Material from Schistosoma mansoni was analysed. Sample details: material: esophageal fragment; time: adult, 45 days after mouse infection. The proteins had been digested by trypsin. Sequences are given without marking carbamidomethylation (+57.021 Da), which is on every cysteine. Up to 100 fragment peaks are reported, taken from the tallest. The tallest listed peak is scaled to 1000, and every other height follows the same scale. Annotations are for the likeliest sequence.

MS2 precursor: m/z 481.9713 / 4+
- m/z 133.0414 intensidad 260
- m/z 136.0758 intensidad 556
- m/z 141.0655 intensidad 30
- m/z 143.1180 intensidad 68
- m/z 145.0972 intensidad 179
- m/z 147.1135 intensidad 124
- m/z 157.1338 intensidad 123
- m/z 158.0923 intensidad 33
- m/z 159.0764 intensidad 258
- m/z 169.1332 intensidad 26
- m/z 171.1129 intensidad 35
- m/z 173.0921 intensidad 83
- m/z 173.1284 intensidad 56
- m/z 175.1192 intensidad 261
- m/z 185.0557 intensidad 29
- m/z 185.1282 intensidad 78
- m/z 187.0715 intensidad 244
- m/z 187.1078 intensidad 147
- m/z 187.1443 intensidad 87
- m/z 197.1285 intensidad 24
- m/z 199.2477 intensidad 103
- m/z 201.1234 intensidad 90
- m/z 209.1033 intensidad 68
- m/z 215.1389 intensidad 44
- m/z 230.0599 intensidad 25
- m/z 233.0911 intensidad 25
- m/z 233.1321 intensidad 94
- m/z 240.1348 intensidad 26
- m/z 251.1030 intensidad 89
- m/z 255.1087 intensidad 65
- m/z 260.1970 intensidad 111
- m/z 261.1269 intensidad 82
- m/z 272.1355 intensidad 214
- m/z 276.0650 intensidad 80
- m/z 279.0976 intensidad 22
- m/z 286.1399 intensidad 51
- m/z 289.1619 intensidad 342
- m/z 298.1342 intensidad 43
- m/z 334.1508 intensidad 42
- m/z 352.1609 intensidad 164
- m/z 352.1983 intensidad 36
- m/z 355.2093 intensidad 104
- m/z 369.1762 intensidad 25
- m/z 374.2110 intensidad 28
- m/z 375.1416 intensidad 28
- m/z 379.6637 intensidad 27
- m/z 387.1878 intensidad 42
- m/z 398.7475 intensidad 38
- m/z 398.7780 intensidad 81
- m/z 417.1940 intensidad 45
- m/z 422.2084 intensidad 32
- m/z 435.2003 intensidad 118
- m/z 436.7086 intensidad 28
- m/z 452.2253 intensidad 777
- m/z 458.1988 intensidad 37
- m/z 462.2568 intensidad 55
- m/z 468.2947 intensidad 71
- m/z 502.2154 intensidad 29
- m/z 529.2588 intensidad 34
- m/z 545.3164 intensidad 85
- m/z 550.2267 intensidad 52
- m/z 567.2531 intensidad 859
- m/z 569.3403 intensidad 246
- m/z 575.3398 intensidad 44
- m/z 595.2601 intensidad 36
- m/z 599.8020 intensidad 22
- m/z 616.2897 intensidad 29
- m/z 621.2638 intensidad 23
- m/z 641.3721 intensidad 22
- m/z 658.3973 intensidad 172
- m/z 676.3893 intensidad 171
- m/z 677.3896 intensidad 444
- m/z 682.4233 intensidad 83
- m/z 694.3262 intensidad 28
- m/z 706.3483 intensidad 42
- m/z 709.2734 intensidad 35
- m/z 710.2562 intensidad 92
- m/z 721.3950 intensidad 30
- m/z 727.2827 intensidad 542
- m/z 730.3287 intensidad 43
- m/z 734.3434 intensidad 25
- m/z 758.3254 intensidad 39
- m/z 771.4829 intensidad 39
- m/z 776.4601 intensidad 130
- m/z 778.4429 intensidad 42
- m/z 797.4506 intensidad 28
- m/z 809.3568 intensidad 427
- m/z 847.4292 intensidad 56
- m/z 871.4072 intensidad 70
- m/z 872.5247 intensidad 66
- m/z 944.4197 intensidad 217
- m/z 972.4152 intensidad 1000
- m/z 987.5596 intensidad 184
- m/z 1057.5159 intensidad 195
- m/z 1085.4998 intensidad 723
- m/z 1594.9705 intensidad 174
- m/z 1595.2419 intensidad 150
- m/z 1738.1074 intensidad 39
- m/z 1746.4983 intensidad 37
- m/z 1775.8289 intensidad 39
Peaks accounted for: Imm-C(cam) = 133.0414, Imm-Y = 136.0758, y1-NH3+ = 158.0923, y1+ = 175.1192, a2+ = 187.1078, int(HA) = 209.1033, int(DY-CO) = 251.1030, y2-NH3+ = 272.1355, int(CD) = 276.0650, int(DY) = 279.0976, y2+ = 289.1619, b3-H2O+ = 334.1508, b3+ = 352.1609, y3-NH3+ = 435.2003, y3+ = 452.2253, int(ADRD) = 458.1988, y4-NH3+ = 550.2267, y4+ = 567.2531, b10++ = 599.8020, b6+ = 694.3262, y5-H2O+ = 709.2734, y5-NH3+ = 710.2562, y5+ = 727.2827, b7+ = 809.3568, a8+ = 944.4197, b8+ = 972.4152, b9+ = 1085.4998
ID: DVHADRDYLLCDYNR
P(correct): 99%
Other candidates: n/a
Modified residues: only the fixed ones
Formula: C81H121N25O28S
Monoisotopic mass: 1923.8534 Da
Error: +1.4 ppm
Explained intensity: 56%
Bond coverage: 10 of 14
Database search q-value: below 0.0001
Protein match: F-actin-capping protein subunit beta (A0A5K4F8V1)
Location: 86-100
Taxon: Schistosoma mansoni
Residues the ladder does not order: D1-H3, A4-R6
Likely also present: DAVTISDLK, 2+, precursor 481.26. Ions: y1+ = 147.1135, b2+ = 187.0715, y2+ = 260.1970, b3+ = 286.1399, b4+ = 387.1878, y4+ = 462.2568, y5+ = 575.3398, y6+ = 676.3893